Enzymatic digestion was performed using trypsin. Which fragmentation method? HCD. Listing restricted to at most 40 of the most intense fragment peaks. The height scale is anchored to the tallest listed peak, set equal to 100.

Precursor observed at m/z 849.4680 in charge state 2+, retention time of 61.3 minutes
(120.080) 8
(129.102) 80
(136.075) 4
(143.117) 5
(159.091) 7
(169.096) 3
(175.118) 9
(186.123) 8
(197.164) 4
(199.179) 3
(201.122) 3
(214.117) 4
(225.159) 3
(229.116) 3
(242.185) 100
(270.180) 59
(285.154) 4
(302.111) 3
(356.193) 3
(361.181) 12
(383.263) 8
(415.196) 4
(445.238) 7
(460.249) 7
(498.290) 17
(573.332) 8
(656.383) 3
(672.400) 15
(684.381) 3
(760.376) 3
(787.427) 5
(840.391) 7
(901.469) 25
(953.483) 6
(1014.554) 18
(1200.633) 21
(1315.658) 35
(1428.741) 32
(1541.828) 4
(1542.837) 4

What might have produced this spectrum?
[Carbamidomethyl]-VLIDWINDVLVGER
Confidence: high

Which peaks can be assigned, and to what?
129.102 (a_1), 159.091 (immonium W), 175.118 (y_1), 201.122 (int. ID-CO), 229.116 (int. ID), 242.185 (a_2), 270.180 (b_2), 302.111 (int. DW), 361.181 (y_3), 383.263 (b_3), 415.196 (int. IDW), 460.249 (y_4), 498.290 (b_4), 573.332 (y_5), 672.400 (y_6), 787.427 (y_7), 901.469 (y_8), 1014.554 (y_9), 1200.633 (y_10), 1315.658 (y_11), 1428.741 (y_12), 1541.828 (y_13), 1542.837 (y_13 M+1)

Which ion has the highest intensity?
The ion a_2 accounts for m/z 242.185: the first 2 residues (VL), charge 1+, minus CO.

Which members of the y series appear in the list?
y1, y3, y4, y5, y6, y7, y8, y9, y10, y11, y12 and y13.